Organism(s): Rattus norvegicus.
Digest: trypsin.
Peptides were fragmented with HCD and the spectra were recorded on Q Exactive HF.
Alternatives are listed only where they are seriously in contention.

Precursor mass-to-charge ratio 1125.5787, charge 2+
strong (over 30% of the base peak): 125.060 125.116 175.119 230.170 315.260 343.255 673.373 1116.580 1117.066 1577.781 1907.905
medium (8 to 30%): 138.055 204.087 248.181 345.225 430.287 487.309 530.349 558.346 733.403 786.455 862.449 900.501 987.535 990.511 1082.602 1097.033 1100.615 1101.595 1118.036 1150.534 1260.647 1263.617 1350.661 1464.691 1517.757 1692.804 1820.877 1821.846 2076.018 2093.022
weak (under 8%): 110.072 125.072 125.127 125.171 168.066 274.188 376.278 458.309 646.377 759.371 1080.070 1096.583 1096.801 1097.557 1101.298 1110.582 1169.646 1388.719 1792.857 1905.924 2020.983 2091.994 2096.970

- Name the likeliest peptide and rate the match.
  (tmt)-ISGADINSIC(cam)QESGMLAVR
Estimated probability: 99%
Not ruled out: none in contention

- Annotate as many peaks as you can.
  y1+ = 175.119; tag ion = 230.170; y2+ = 274.188; a1+ = 315.260; b1+ = 343.255; y3+ = 345.225; b2+ = 430.287; y4+ = 458.309; b3+ = 487.309; a4+ = 530.349; b4+ = 558.346; y6+ = 646.377; b5+ = 673.373; y7+ = 733.403; b6+ = 786.455; y8+ = 862.449; b7+ = 900.501; b8+ = 987.535; y9+ = 990.511; b9-H2O+ = 1082.602; b9+ = 1100.615; precursor-H2O++ = 1116.580; precursor-NH3++ = 1117.066; y10+ = 1150.534; b10+ = 1260.647; y11+ = 1263.617; y12+ = 1350.661; b11+ = 1388.719; y13+ = 1464.691; b12+ = 1517.757; y14+ = 1577.781; y15+ = 1692.804; b15+ = 1792.857; y17+ = 1820.877; b16+ = 1905.924; y18+ = 1907.905; b18+ = 2076.018